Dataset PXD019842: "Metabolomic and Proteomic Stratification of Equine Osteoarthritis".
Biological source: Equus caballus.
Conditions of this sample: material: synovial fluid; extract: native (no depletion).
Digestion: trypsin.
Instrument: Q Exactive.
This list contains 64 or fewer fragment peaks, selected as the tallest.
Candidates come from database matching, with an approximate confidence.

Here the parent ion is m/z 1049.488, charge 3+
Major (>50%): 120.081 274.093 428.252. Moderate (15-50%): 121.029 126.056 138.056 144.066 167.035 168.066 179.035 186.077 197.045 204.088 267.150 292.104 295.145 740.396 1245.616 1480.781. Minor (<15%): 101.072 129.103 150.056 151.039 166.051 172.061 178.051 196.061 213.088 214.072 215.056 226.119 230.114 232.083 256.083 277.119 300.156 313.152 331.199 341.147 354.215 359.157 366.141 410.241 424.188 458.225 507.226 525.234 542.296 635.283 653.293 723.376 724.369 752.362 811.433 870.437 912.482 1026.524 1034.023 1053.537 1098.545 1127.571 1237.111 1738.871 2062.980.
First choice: FFETQVEEPQKTNTAPTNPPSK plus O-linked sugar of composition HexNAc1Hex1NeuAc1 (+656.228 Da), site not determined
Estimated confidence: probable
Fragment annotation:
m/z 331.199: y3+
m/z 428.252: y4+
m/z 542.296: y5+
m/z 740.396: y7+
m/z 811.433: y8+
m/z 912.482: y9+
m/z 1026.524: y10+
m/z 1127.571: y11+
m/z 1480.781: y14+
m/z 1738.871: y16+
m/z 1034.023: y19++
m/z 1098.545: y20++
m/z 295.145: b2+
m/z 424.188: b3+
m/z 525.234: b4+
m/z 653.293: b5+
m/z 752.362: b6+
m/z 2062.980: b18+
m/z 129.103: y1-H2O+
m/z 410.241: y4-H2O+
m/z 723.376: y7-NH3+
m/z 507.226: b4-H2O+
m/z 635.283: b5-H2O+
m/z 267.150: a2+
m/z 724.369: a6+
m/z 138.056: oxonium HexNAc fragment
m/z 144.066: oxonium HexNAc fragment
m/z 168.066: oxonium HexNAc-2H2O
m/z 186.077: oxonium HexNAc-H2O
m/z 204.088: oxonium HexNAc
m/z 274.093: oxonium NeuAc-H2O
m/z 292.104: oxonium NeuAc
m/z 366.141: oxonium HexHexNAc
m/z 1245.616: Y0++
m/z 226.119: int(PQ)
m/z 230.114: int(TQ)
m/z 277.119: int(FE)
m/z 313.152: int(PTN)
m/z 341.147: int(ETQ-H2O)
m/z 354.215: int(PQK)
m/z 359.157: int(ETQ)
m/z 458.225: int(ETQV)
m/z 101.072: imm. Q
m/z 120.081: imm. F